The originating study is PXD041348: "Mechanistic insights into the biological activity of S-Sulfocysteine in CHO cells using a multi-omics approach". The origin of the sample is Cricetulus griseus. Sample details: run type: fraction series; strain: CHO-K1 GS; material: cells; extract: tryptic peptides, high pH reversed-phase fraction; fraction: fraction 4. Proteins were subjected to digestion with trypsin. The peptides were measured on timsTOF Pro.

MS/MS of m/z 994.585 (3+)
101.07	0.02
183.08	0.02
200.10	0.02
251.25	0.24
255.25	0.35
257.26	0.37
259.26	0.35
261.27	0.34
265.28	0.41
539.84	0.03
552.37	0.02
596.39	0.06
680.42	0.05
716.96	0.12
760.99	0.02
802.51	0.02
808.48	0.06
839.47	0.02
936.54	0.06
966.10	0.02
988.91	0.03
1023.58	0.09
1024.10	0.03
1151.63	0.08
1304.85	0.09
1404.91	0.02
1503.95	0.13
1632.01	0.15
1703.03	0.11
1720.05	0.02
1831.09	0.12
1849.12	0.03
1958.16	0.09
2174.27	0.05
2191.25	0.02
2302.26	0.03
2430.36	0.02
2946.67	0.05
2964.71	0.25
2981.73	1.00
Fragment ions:
539.84	b5++
552.37	y2
596.39	b6++
680.42	y3
716.96	b8++
808.48	y4
936.54	y6
988.91	parent-NH3+++
1023.58	y7
1151.63	y8
1304.85	b7
1503.95	b9
1632.01	b10
1703.03	b11
1831.09	b12
2174.27	b16
2430.36	b18
2981.73	parent
Proposed peptides: {"(+304.21)-K(+304.21)AAAQLLQAQAQQSGAQQTK(+304.21)": 0.99}
Cleavages seen: 13 of 19 | Order not fixed by the main ion series: K1-Q5, G15-A16, T19-K20